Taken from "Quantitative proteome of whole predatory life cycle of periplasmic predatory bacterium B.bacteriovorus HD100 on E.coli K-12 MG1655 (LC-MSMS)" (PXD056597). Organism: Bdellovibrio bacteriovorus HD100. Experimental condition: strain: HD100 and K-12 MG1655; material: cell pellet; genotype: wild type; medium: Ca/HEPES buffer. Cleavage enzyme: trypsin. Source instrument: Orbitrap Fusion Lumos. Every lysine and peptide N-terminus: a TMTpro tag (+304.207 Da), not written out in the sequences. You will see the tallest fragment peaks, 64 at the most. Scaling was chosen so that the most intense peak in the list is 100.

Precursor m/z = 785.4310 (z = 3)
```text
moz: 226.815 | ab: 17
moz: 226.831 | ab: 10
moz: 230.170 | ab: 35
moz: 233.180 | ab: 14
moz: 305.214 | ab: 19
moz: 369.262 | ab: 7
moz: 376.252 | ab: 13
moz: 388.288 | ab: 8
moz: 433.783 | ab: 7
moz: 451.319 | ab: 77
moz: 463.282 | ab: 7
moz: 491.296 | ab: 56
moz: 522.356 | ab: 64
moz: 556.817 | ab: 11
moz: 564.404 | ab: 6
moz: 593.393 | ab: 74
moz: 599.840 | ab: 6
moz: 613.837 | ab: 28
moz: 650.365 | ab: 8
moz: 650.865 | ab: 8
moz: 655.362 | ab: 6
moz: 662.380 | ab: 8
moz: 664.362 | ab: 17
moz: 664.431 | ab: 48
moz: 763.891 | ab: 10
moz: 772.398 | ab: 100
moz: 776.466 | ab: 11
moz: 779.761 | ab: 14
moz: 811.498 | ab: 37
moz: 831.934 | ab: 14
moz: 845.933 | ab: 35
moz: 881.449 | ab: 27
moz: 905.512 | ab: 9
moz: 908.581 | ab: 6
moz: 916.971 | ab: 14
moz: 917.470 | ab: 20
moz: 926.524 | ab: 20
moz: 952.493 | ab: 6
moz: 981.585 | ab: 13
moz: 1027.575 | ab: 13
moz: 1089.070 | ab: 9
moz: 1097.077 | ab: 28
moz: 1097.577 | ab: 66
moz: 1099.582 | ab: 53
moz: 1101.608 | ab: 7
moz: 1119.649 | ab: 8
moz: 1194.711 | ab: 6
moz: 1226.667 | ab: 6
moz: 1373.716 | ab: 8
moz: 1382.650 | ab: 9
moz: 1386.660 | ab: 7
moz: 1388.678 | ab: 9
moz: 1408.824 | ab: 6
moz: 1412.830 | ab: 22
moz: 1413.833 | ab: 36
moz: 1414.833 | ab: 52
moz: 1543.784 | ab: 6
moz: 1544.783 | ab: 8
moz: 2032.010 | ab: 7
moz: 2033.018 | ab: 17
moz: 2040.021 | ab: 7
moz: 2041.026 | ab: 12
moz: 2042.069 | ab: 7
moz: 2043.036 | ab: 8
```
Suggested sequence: KEDMNTTDFAAAK
Reliability: confident, 99%
Runners-up: none
Modified residues: only the fixed ones
Molecular formula: C84[13C]21H171N19[15N]6O32S
Theoretical neutral mass: 2353.2769 Da
Explained intensity: 57%
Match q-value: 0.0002
Taxon: Bdellovibrio bacteriovorus
Precursor neutral mass: 2353.271 Da
Order not shown by the fragments: none
Fragment annotation: y1 = 451.319 | y2 = 522.356 | y3 = 593.393 | y4 = 664.431 | y5 = 811.498 | y6 = 926.524 | y7 = 1027.575 | y10 = 1373.716 | b1^2 = 369.262 | b2^2 = 433.783 | b3 = 981.585 | b3^2 = 491.296 | b4^2 = 556.817 | b5 = 1226.667 | b5^2 = 613.837 | b6^2 = 664.362 | b8 = 1543.784 | b8^2 = 772.398 | b9^2 = 845.933 | b10^2 = 881.449 | b11^2 = 916.971 | b12^2 = 952.493 | b6-H2O^2 = 655.362 | b8-NH3^2 = 763.891 | precursor-NH3^3 = 779.761 | cleaved tag = 305.214 | b11^2+i = 917.470 | b8+i = 1544.783